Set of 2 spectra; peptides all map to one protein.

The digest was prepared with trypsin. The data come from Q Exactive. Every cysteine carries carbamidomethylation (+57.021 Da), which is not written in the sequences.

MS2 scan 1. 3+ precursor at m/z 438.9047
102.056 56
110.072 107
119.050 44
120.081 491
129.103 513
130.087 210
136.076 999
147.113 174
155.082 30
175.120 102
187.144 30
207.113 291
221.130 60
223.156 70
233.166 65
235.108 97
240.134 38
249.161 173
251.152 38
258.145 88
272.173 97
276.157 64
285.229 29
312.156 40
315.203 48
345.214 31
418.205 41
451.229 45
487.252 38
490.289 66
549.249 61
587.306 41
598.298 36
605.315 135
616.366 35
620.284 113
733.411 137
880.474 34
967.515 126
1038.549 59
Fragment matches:
* 102.06 = immonium E
* 120.08 = immonium F
* 129.10 = y1-H2O+
* 130.09 = y1-NH3+
* 136.08 = immonium Y
* 147.11 = y1+
* 207.11 = int(YA-CO)
* 235.11 = int(YA)
* 249.16 = a2+
* 258.15 = y2-H2O+
* 276.16 = y2+
* 490.29 = y4+
* 587.31 = y5-H2O+
* 605.32 = y5+
* 733.41 = y6+
* 880.47 = y7+
* 967.52 = y8+
* 1038.55 = y9+
Candidate: LYASFKDTLEK
Match probability: 0.99
Close rivals: none found
Probable second peptide in the scan: HIEAFVAMQDR (3+, m/z 439.55): y1+ 175.12, b2+ 251.15, y3+ 418.21, b4+ 451.23, y4+ 549.25, b5+ 598.30, y5+ 620.28

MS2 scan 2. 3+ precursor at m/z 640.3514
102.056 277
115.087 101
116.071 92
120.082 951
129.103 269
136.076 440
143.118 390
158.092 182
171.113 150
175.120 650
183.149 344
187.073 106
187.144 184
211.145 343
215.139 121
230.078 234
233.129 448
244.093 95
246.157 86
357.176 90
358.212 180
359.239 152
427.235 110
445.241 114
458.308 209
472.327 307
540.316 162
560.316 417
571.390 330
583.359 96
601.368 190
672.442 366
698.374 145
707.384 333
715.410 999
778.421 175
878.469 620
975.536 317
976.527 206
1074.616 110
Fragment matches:
* 102.06 = immonium E
* 120.08 = immonium F
* 136.08 = immonium Y
* 158.09 = y1-NH3+
* 175.12 = y1+
* 183.15 = a2+
* 187.07 = int(GE)
* 211.15 = b2+
* 244.09 = int(NE)
* 246.16 = y2+
* 357.18 = int(NEL)
* 358.21 = y6++
* 359.24 = y3+
* 472.33 = y4+
* 540.32 = b5-H2O+
* 583.36 = y5-H2O+
* 601.37 = y5+
* 698.37 = y6-NH3+
* 715.41 = y6+
* 878.47 = y7+
* 975.54 = y8+
Candidate: LPIFSISGEPYNELLAR
Match probability: 0.99
Close rivals: none found

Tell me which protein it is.
V-type ATP synthase beta chain (atpB, A0A0B7GT84, Treponema phagedenis).

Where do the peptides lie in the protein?
LPIFSISGEPYNELLAR (143-159), LYASFKDTLEK (353-363).

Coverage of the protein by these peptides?
The coverage comes to 28 of 431 residues, or 6%.